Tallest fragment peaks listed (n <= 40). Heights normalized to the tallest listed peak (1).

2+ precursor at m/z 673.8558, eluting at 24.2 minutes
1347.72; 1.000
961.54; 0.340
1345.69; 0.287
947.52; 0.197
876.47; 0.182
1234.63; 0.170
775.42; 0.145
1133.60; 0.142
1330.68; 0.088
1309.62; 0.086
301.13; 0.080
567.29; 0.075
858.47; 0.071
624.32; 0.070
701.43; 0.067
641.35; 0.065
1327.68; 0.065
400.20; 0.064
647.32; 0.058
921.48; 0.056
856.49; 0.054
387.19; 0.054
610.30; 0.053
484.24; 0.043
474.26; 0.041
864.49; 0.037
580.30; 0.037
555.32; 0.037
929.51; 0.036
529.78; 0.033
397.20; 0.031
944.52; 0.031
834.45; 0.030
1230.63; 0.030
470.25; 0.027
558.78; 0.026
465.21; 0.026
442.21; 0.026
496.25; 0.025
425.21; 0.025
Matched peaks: 775.42: y7+, 876.47: y8+ +T, 947.52: y9+ +A, 474.26: y9++, 1133.60: y10+ +W, 567.29: y10++, 624.32: y11++ +N, 400.20: b3+ +VNW, 858.47: y8-H2O+, 929.51: y9-H2O+, 558.78: y10-NH3++, 1230.63: y11-NH3+
Sequence: VNWATTPSSQKK (fairly high)
Monoisotopic mass: 1345.6990 Da
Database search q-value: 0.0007
Further peaks fit a co-eluting peptide: ITGDPYKVQQAK, charge 2, m/z 674.37; its peaks: 387.19: b4+, 484.24: b5+, 701.43: y6+, 864.49: y7+, 961.54: y8+, 1234.63: y11+

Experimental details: The sample originates from Homo sapiens. The sample: material: esophageal biopsy. Cleavage enzyme: trypsin. Data acquired on timsTOF Pro 2.